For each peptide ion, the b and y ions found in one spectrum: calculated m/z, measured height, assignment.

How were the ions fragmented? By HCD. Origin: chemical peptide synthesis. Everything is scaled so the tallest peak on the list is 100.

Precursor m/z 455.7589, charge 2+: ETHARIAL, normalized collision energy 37
(132.102, 12)(y1) (203.139, 7)(y2) (231.098, 2)(b2)
(298.151, 6)(b5++) (316.223, 1)(y3) (340.714, 50)(y6++)
(354.693, 2)(b6++) (368.156, 3)(b3) (390.212, 7)(b7++)
(391.238, 5)(y7++) (439.194, 1)(b4) (472.324, 17)(y4)
(543.361, 100)(y5) (595.295, 6)(b5) (680.420, 36)(y6)
(708.379, 1)(b6) (779.416, 2)(b7) (781.468, 4)(y7)

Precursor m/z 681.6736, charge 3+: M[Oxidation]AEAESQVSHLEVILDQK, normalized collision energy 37
(147.113, 52)(y1) (219.080, 100)(b2) (275.171, 67)(y2)
(348.122, 62)(b3) (390.198, 44)(y3) (419.159, 10)(b4)
(503.282, 39)(y4) (547.814, 10)(y9++) (548.202, 4)(b5)
(591.330, 7)(y10++) (616.366, 29)(y5) (640.864, 8)(y11++)
(664.793, 4)(b12++) (715.435, 17)(y6) (748.409, 9)(y13++)
(812.931, 6)(y14++) (844.477, 22)(y7) (848.449, 7)(y15++)
(912.971, 3)(y16++) (948.489, 3)(y17++) (957.562, 23)(y8)
(1094.620, 12)(y9) (1181.652, 21)(y10) (1280.721, 6)(y11)

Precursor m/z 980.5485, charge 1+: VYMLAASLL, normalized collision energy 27
(263.139, 81)(b2) (394.180, 100)(b3) (507.264, 44)(b4)
(578.301, 56)(b5) (649.338, 67)(b6) (736.370, 38)(b7)
(849.454, 18)(b8)

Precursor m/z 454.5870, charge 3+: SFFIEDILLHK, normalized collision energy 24
(147.113, 2)(y1) (235.108, 20)(b2) (255.674, 1)(y4++)
(284.172, 2)(y2) (312.216, 2)(y5++) (382.176, 3)(b3)
(397.256, 4)(y3) (434.250, 3)(y7++) (490.792, 17)(y8++)
(510.340, 5)(y4) (564.327, 100)(y9++) (623.424, 2)(y5)
(637.861, 6)(y10++) (738.451, 5)(y6) (867.493, 17)(y7)
(980.578, 2)(y8)

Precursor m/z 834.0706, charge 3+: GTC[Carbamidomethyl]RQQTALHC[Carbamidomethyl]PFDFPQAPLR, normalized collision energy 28
(175.119, 9)(y1) (385.256, 4)(y3) (452.209, 4)(b8++)
(456.293, 4)(y4) (577.280, 43)(b10++) (594.314, 13)(y10++)
(657.296, 71)(b11++) (674.329, 19)(y11++) (681.404, 22)(y6)
(742.859, 14)(y12++) (779.356, 5)(b13++) (799.401, 5)(y13++)
(828.473, 31)(y7) (834.919, 100)(y14++) (836.870, 26)(b14++)
(903.410, 9)(b8) (910.404, 5)(b15++) (943.500, 9)(y8)
(1016.494, 34)(b9) (1090.568, 7)(y9) (1091.552, 8)(y18++)
(1153.553, 16)(b10) (1187.621, 75)(y10) (1347.651, 17)(y11)

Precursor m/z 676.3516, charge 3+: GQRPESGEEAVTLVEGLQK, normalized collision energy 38
(147.113, 17)(y1) (186.087, 9)(b2) (275.171, 31)(y2)
(342.188, 34)(b3) (388.255, 15)(y3) (421.194, 13)(b8++)
(445.277, 63)(y4) (485.715, 26)(b9++) (521.233, 28)(b10++)
(568.284, 24)(b5) (570.768, 2)(b11++) (574.320, 60)(y5)
(621.291, 9)(b12++) (655.316, 11)(b6) (673.388, 89)(y6)
(712.337, 21)(b7) (786.472, 41)(y7) (841.380, 69)(b8)
(887.520, 71)(y8) (970.422, 100)(b9) (986.588, 13)(y9)
(1041.460, 86)(b10) (1057.625, 2)(y10) (1140.528, 12)(b11)
(1241.576, 3)(b12)

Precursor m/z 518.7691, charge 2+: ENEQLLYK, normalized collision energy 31
(147.113, 53)(y1) (244.093, 9)(b2) (310.176, 100)(y2)
(373.135, 4)(b3) (423.260, 53)(y3) (536.344, 42)(y4)
(614.278, 3)(b5) (664.403, 20)(y5) (793.445, 30)(y6)
(907.488, 8)(y7)